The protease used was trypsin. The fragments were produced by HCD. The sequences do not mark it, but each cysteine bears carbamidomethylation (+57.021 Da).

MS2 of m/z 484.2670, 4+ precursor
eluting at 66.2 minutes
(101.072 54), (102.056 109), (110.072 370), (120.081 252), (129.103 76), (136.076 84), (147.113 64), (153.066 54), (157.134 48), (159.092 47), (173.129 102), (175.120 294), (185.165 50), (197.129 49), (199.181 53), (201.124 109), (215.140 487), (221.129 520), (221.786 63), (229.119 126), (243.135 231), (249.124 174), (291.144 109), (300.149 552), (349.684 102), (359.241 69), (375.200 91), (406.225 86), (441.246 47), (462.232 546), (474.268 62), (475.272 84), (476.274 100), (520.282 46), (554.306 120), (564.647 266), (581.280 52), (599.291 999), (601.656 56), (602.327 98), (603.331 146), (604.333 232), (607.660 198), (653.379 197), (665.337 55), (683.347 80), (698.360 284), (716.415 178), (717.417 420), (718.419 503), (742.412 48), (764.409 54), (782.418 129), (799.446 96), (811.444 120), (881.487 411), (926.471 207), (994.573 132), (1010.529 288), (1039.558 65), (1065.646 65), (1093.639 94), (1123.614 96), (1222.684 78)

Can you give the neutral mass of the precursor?
1933.039 Da. Working: subtract the proton mass 1.00728 from the m/z, then multiply by 4.

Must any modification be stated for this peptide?
Negative.

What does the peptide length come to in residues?
The peptide has 18 residues.

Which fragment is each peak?
mz,ion
175.120,y1
375.200,y3
462.232,y4
599.291,y5
300.149,y5++
698.360,y6
349.684,y6++
811.444,y7
406.225,y7++
926.471,y8
1039.558,y9
520.282,y9++
564.647,y16+++
607.660,y17+++
243.135,b2
1123.614,b11
581.280,y5-H2O
291.144,y5-H2O++
215.140,a2
201.124,int. LD-CO
229.119,int. LD
102.056,immonium E
110.072,immonium H

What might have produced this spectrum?
  LEAARPSAVLDLVHSAER: 0.99

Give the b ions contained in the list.
b2 and b11.

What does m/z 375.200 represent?
For m/z 375.200, the assignment is y3: the last 3 residues (AER), charge 1+.